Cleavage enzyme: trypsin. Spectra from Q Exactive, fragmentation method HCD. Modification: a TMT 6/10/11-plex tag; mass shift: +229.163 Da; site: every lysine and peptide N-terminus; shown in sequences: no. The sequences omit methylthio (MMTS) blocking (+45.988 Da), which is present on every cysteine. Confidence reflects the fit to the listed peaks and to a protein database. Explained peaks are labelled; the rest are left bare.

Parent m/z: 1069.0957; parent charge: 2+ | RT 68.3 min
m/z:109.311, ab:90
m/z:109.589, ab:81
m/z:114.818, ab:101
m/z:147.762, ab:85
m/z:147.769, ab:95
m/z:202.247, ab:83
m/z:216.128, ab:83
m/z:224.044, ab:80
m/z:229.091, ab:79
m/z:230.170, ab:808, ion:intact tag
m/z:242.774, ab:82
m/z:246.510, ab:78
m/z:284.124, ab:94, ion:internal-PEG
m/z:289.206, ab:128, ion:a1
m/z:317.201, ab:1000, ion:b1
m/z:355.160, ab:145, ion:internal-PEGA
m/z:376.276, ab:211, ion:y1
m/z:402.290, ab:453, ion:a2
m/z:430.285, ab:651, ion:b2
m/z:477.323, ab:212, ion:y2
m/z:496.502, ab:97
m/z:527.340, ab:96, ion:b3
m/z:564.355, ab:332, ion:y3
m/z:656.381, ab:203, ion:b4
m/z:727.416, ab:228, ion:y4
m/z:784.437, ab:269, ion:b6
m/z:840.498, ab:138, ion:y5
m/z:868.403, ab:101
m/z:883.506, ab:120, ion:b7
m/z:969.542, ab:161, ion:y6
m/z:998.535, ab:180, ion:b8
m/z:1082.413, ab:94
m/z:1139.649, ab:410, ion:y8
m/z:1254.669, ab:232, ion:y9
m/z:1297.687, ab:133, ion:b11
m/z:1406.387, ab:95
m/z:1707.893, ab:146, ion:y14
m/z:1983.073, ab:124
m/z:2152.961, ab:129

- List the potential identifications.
  SLPEGAVN(+0.98)GIEIYSTK
P(correct): 99%

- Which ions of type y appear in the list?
  y1, y2, y3, y4, y5, y6, y8, y9 and y14.

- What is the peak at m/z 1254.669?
  m/z 1254.669 is y9: the last 9 residues (NGIEIYSTK), charge 1+.

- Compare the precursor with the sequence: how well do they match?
  Taking 1069.0933 as the calculated m/z, the error equals +2.3 ppm.

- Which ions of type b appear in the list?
  b1, b2, b3, b4, b6, b7, b8 and b11.